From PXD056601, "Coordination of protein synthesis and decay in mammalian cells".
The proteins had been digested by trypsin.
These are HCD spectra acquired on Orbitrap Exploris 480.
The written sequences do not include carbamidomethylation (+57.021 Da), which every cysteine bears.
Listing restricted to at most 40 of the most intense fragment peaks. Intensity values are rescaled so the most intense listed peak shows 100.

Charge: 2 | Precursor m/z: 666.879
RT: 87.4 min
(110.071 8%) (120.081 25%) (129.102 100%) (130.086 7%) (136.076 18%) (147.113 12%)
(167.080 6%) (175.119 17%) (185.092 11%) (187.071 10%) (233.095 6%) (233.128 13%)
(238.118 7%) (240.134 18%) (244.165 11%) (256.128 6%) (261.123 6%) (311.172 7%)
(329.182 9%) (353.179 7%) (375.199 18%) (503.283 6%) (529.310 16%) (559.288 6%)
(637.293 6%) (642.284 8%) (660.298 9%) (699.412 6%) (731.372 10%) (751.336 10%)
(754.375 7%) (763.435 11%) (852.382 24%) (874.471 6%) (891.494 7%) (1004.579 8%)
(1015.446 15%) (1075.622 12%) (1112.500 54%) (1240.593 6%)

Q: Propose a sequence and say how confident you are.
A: EKALQFLEQVK
Assignment confidence: 0.99

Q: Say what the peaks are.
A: y(1) 147.113, y(4) 503.283, y(6) 763.435, y(7) 891.494, y(8) 1004.579, y(9) 1075.622, b(3) 329.182, y(1)-H2O 129.102, y(1)-NH3 130.086, y(7)-NH3 874.471, y(9)-H2O^2 529.310, b(2)-H2O 240.134, b(3)-H2O 311.172, immonium F 120.081

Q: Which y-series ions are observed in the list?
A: y1, y4, y6, y7, y8 and y9.